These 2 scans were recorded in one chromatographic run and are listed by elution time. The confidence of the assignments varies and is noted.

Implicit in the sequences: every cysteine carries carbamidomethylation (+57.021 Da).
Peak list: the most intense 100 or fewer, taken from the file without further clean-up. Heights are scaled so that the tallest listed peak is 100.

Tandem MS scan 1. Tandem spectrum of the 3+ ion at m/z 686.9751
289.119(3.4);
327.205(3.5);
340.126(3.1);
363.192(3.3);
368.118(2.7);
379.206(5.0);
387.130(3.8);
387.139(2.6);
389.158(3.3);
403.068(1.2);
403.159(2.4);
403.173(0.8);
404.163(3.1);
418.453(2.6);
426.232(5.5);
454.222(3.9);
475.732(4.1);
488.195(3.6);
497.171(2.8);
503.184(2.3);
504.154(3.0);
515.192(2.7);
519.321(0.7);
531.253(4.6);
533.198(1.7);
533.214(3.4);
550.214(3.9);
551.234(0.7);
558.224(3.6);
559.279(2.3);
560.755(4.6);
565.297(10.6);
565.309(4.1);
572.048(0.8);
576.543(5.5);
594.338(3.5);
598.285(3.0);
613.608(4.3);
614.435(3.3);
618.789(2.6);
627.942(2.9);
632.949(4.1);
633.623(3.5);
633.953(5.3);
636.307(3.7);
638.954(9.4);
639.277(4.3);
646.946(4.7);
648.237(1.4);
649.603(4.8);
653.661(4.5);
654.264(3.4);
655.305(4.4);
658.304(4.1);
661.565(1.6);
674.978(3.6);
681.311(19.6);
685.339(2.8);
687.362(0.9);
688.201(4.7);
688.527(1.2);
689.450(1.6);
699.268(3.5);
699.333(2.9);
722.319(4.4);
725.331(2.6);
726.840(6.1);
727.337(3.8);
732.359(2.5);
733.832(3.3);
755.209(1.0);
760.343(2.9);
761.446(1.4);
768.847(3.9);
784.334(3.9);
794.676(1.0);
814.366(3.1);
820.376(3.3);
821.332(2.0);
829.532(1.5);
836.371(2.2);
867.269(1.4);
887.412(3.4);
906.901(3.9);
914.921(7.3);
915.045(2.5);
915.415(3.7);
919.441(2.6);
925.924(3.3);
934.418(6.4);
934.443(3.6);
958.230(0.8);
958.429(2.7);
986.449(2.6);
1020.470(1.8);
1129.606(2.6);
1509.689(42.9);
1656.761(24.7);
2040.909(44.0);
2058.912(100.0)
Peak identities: no assignments
Top hit: unidentified

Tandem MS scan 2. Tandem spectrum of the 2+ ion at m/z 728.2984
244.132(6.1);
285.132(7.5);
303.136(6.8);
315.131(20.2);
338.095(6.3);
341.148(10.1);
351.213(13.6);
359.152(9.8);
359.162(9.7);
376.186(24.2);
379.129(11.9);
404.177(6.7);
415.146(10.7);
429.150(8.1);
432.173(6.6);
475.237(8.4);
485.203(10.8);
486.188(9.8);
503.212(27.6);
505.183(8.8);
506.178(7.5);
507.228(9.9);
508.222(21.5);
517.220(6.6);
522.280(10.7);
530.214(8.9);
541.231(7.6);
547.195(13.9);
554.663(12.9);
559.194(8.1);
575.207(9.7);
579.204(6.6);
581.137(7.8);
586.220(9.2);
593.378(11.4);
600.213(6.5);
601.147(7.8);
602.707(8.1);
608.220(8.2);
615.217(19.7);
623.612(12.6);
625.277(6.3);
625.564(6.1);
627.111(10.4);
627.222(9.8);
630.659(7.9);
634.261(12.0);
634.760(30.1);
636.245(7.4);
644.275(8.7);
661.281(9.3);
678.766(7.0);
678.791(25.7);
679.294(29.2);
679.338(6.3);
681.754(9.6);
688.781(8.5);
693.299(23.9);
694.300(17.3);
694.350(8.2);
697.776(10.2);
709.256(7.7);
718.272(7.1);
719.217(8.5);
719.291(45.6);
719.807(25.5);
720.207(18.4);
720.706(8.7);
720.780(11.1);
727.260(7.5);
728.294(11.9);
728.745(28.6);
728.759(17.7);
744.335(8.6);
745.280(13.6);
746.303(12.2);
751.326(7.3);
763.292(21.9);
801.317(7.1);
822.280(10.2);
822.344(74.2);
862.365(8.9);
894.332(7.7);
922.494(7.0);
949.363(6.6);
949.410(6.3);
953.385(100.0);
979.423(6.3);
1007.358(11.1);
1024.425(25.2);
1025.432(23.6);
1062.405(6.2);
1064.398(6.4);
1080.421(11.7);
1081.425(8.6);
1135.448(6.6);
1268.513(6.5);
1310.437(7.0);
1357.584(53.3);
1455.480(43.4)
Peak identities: no assignments
Top hit: not identified

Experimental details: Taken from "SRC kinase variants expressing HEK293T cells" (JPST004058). The sample was sourced from Homo sapiens. The sample: strain: HEK293T; material: cell lysate; extract: TiO2 phosphopeptide enrichment. The proteins were cleaved with trypsin.